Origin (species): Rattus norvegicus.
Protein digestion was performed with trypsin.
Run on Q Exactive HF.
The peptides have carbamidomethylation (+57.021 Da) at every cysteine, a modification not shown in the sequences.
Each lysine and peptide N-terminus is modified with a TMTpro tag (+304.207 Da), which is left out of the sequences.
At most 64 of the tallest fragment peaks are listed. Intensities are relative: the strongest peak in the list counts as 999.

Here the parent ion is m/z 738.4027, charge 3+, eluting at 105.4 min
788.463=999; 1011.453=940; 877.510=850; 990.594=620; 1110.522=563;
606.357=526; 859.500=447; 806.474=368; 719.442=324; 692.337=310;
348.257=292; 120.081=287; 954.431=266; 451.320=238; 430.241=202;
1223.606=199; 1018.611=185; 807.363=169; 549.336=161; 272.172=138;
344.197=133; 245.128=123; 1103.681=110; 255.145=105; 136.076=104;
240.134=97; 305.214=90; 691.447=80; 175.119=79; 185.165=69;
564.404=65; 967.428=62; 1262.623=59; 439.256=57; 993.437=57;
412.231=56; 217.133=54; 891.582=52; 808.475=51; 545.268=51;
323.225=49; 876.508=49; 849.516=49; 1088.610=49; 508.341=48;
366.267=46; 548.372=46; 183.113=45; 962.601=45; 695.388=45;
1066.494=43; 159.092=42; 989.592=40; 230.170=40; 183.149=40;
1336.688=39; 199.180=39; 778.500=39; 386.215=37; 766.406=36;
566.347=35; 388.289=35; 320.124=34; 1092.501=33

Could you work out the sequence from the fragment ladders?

At charge 3+, a precursor m/z of 738.4027 gives a neutral mass of 2212.186 Da.

From the C-terminus, the y series, with water plus one proton (19.018) as its origin:
y1 175.119: +156.101 = R
y2 272.172: +97.053 = P
y4 430.241: +158.069 = a gap that fits A + S, or G + T (order open)
y5 545.268: +115.027 = D
y6 692.337: +147.069 = F
y7 807.363: +115.026 = D
y8 954.431: +147.068 = F
y9 1011.453: +57.022 = G
y10 1110.522: +99.069 = V
y11 1223.606: +113.084 = L/I
y12 1336.688: +113.082 = L/I
Last y -> MH+ (whole peptide): 876.51 = unidentified residues

In the b series, reading runs from the N-terminus and begins at a proton (1.007):
b2 549.336: +548.329 = a gap that fits F + P, or L/I + M, after taking off the terminal +304.21 (order open)
b3 606.357: +57.021 = G
b4 719.442: +113.085 = L/I
b5 806.474: +87.032 = S
b6 877.510: +71.036 = A
b7 990.594: +113.084 = L/I
b8 1103.681: +113.087 = L/I

Combined: <548.329>GLSALLVGFDFD<158.069>PR. These steps give only the mass of each gap. Each L may be isoleucine.

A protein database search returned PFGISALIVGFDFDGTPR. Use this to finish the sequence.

Gap 548.329 -> [TMTpro]-PF (548.328)
Gap 158.069 -> GT (158.069)
The peptide's calculated mass is 2212.185 Da.

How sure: near certain, 99%
Peak annotations: 175.119 [y1 +R]; 272.172 [y2 +P]; 430.241 [y4 +GT]; 545.268 [y5 +D]; 692.337 [y6 +F]; 807.363 [y7 +D]; 954.431 [y8 +F]; 1011.453 [y9 +G]; 1110.522 [y10 +V]; 1223.606 [y11 +I]; 1336.688 [y12 +L]; 549.336 [b2 +PF]; 606.357 [b3 +G]; 719.442 [b4 +I]; 806.474 [b5 +S]; 877.510 [b6 +A]; 990.594 [b7 +L]; 1103.681 [b8 +I]; 255.145 [y2-NH3]; 412.231 [y4-H2O]; 993.437 [y9-H2O]; 1092.501 [y10-H2O]; 788.463 [b5-H2O]; 859.500 [b6-H2O]; 691.447 [a4]; 849.516 [a6]; 962.601 [a7]; 320.124 [int GFD]; 120.081 [imm. F]; 305.214 [intact tag]